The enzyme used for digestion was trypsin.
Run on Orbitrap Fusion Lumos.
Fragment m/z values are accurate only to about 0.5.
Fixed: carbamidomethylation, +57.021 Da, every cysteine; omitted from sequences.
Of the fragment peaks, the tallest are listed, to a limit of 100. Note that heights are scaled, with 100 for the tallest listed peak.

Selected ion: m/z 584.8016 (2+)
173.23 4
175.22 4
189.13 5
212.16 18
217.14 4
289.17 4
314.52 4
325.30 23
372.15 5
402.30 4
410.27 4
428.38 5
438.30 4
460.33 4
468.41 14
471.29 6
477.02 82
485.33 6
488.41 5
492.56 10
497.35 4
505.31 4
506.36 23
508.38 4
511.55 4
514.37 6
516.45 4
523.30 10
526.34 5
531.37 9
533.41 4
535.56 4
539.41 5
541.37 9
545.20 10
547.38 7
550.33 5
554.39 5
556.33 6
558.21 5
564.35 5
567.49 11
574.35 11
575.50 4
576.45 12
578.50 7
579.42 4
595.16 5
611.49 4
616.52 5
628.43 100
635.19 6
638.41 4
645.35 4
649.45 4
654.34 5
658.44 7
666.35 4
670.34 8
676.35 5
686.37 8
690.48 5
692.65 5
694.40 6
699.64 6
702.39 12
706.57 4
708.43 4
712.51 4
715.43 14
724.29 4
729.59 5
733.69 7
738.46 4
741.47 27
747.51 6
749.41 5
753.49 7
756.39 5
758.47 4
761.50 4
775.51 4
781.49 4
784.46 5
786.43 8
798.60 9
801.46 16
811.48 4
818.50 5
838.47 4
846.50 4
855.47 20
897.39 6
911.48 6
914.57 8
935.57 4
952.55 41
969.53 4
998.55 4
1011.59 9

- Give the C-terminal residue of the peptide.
  Arginine, written R.

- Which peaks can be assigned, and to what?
  175.22 -> y1, 189.13 -> a2, 217.14 -> b2, 410.27 -> b4-H2O, 460.33 -> y4, 477.02 -> y9++, 523.30 -> b5-H2O, 531.37 -> y5, 541.37 -> b5 or y10++, 628.43 -> y6, 638.41 -> b6, 741.47 -> y7, 749.41 -> b8-NH3, 838.47 -> y8-NH3, 855.47 -> y8, 935.57 -> y9-NH3, 952.55 -> y9

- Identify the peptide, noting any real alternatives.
  SEPNLPAGVER
Probability correct: 0.99